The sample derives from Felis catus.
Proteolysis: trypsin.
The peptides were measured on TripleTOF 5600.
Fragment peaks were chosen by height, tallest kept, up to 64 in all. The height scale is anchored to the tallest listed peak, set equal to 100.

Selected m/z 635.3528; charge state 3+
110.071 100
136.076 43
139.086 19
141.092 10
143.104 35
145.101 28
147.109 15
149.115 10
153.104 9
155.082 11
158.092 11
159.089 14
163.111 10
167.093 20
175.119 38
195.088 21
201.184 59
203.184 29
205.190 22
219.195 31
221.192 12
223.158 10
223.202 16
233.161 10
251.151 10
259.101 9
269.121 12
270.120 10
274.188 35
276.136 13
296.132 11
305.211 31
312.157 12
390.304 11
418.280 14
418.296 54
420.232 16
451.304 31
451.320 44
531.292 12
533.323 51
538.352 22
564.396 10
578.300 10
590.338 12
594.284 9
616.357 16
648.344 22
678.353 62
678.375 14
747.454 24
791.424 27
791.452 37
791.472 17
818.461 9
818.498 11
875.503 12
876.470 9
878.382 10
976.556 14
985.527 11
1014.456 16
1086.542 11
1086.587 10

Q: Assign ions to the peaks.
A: imm(H) 110.07, y5 678.35, b1 418.30, b2 533.32, y1 175.12, y6 791.45, y2 274.19, cleaved tag 305.21, b4 747.45, b3-18 616.36, b10-18^2 678.38, b7 976.56, y4 531.29, a1 390.30, y1-17 158.09, y8 985.53, b5 818.50, y9 1086.59

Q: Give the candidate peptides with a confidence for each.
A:
1. (+304.21)-LDTLATGHLFQEVR, 99%

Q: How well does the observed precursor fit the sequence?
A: From the calculated m/z, 635.3563, an error of -5.5 ppm follows.

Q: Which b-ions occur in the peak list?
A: b1, b2, b4, b5 and b7.

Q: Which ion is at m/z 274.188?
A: Peak at m/z 274.188, assigned y2: the last 2 residues (VR), charge 1+.